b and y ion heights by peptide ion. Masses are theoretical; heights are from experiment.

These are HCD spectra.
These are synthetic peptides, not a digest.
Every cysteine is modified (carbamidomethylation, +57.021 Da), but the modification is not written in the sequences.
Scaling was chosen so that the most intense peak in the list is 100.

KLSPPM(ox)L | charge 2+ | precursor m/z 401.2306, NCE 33
132.102 18 y1
213.639 2 b4++
242.186 16 b2
262.166 10 b5++
279.137 10 y2
329.218 25 b3
376.190 10 y3
426.271 100 b4
473.243 15 y4
523.324 7 b5
670.359 7 b6

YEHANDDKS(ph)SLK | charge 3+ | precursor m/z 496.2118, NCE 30
147.113 77 y1
293.113 51 b2
321.665 31 y5++
347.229 34 y3
379.178 100 y6++
430.172 50 b3
514.227 14 y4
529.232 15 y9++
597.761 67 y10++
662.282 17 y11++
730.279 94 b6
845.306 22 b7
973.401 19 b8

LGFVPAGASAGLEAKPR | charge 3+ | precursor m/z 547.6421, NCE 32
171.113 5 b2
175.119 2 y1
272.172 6 y2
318.181 37 b3
400.267 2 y3
417.250 3 b4
464.764 3 y9++
471.304 5 y4
500.283 1 y10++
528.793 11 y11++
564.312 10 y12++
600.346 5 y5
612.838 100 y13++
662.373 7 y14++
713.430 2 y6
764.418 2 y16++
770.452 9 y7
841.489 5 y8
928.521 8 y9
999.558 2 y10
1056.580 7 y11
1127.617 4 y12
1224.670 2 y13

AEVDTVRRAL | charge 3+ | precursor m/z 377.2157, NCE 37
201.087 26 b2
258.174 4 y4++
307.708 12 y5++
358.232 100 y6++
359.240 30 y3
415.746 39 y7++
465.280 60 y8++
515.341 2 y4
529.801 17 y9++
715.457 3 y6
830.484 3 y7

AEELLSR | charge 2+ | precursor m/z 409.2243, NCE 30
175.119 13 y1
201.087 44 b2
244.663 2 y4++
262.151 24 y2
330.130 10 b3
375.235 34 y3
443.214 1 b4
488.319 43 y4
617.362 100 y5
746.404 9 y6

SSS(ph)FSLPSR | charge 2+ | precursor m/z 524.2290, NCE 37
175.071 9 b2
175.119 12 y1
262.151 4 y2
342.070 2 b3
359.204 100 y3
472.288 24 y4
559.320 54 y5
706.388 19 y6
873.387 1 y7

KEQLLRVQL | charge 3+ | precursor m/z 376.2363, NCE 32
132.102 45 y1
258.145 13 b2
384.740 61 b6++
386.203 38 b3
434.274 12 b7++
498.303 100 b8++
515.330 28 y4
612.372 22 b5
628.414 21 y5
768.473 8 b6

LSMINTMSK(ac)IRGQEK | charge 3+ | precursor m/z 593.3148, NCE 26
147.113 9 y1
201.123 28 b2
332.164 10 b3
494.283 2 y8++
559.803 14 y9++
610.327 23 y10++
617.337 2 y5
667.348 100 y11++
723.890 74 y12++
789.411 76 y13++
832.927 83 y14++
987.558 3 y8
1118.599 2 y9

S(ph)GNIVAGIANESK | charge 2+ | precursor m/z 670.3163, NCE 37
147.113 10 y1
225.027 7 b2
234.145 34 y2
339.070 67 b3
363.187 16 y3
452.154 21 b4
477.230 37 y4
548.267 57 y5
551.223 2 b5
661.352 11 y6
718.373 50 y7
789.410 100 y8
888.479 60 y9
1001.563 13 y10